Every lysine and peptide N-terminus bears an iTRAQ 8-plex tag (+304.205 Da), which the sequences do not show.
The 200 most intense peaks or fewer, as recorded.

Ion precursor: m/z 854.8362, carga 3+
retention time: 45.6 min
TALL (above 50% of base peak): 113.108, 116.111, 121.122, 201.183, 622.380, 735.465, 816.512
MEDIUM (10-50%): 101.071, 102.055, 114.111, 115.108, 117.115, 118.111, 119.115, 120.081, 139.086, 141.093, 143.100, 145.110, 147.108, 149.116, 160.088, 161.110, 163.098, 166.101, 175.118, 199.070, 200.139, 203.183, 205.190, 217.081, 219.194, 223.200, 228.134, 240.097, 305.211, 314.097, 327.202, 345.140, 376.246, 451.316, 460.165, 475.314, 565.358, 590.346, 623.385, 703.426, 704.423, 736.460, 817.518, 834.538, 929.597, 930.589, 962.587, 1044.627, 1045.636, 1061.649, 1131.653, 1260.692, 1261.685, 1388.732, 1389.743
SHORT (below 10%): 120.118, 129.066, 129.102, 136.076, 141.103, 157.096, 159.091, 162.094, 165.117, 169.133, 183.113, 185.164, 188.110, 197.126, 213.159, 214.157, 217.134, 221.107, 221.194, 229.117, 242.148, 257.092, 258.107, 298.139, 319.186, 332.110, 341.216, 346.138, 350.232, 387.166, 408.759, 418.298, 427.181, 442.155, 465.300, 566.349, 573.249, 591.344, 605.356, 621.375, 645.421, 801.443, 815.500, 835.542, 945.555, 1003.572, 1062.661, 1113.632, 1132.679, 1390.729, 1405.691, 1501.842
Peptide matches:
- AVDLLLDSEQIVQVLGNK - very high
Modifications: only the fixed ones | Monoisotopic mass: 2561.4890 Da | Share of listed intensity explained: 72% | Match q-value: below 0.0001 | Taxon: Acanthochromis polyacanthus | Precursor neutral mass: 2561.487 Da | Order taken from the database: none
Peak assignments: 101.071 -> Q immonium; 102.055 -> E immonium; 113.108 -> reporter; 114.111 -> reporter; 115.108 -> reporter; 116.111 -> reporter; 117.115 -> reporter; 118.111 -> reporter; 119.115 -> reporter; 120.118 -> reporter; 121.122 -> reporter; 185.164 -> int IV-CO; 199.070 -> int SE-H2O; 200.139 -> int VQ-CO; 213.159 -> int IV; 217.081 -> int SE; 228.134 -> int VQ; 229.117 -> int DL; 240.097 -> int EQ-H2O; 242.148 -> int QI; 258.107 -> int EQ; 305.211 -> intact tag; 314.097 -> int DSE-H2O; 327.202 -> int VQV; 332.110 -> int DSE; 341.216 -> int QIV; 345.140 -> int SEQ; 376.246 -> b1; 451.316 -> y1; 460.165 -> int DSEQ; 475.314 -> b2; 565.358 -> y2; 590.346 -> b3; 591.344 -> b3 13C; 605.356 -> y3-NH3; 622.380 -> y3; 623.385 -> y3 13C; 703.426 -> b4; 704.423 -> b4 13C; 735.465 -> y4; 816.512 -> b5; 817.518 -> b5 13C; 834.538 -> y5; 835.542 -> y5 13C; 929.597 -> b6; 945.555 -> y6-NH3; 962.587 -> y6; 1044.627 -> b7; 1045.636 -> b7 13C; 1061.649 -> y7; 1062.661 -> y7 13C; 1113.632 -> b8-H2O; 1131.653 -> b8; 1260.692 -> b9; 1261.685 -> b9 13C; 1388.732 -> b10; 1389.743 -> b10 13C; 1501.842 -> b11

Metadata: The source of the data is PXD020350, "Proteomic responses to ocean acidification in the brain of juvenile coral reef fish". Species sampled: Acanthochromis polyacanthus. Proteolytic enzyme: trypsin. Spectrometer: Q Exactive HF.